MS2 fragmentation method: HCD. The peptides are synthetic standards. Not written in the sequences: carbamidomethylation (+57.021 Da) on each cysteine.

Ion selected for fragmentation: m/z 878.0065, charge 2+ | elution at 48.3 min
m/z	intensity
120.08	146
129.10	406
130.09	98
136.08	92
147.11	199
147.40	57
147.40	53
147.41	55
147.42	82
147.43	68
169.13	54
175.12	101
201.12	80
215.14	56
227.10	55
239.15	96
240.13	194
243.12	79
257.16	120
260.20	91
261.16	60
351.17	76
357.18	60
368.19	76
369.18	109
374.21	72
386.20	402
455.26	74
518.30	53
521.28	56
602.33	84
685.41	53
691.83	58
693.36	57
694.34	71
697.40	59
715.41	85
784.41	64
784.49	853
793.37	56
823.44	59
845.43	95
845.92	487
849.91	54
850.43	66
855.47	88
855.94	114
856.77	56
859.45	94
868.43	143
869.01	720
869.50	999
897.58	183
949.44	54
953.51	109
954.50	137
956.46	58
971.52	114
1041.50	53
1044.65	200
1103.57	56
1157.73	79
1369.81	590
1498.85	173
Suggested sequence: QKEPDLFIPGTGLVLK - 0.99
Mods: none
Calculated monoisotopic mass: 1753.9978 Da
Mass error: +0.4 ppm
Intensity explained: 60%
Stretches of unproven order: Q1-K2, P4-D5, P9-V14
Fragment matches:
869.50 p-NH3²⁺
784.49 y8
1369.81 y13
129.10 y1-H2O
386.20 b3
1044.65 y10
147.11 y1
240.13 b2-NH3
897.58 y9
1498.85 y14
120.08 F immonium
954.50 b8-NH3
257.16 b2
971.52 b8
369.18 b3-NH3
953.51 b8-H2O
130.09 y1-NH3
239.15 b2-H2O
260.20 y2
1157.73 y11
368.19 b3-H2O
694.34 b6-NH3
261.16 int. LF
693.36 b6-H2O
227.10 int. EP
685.41 y13²⁺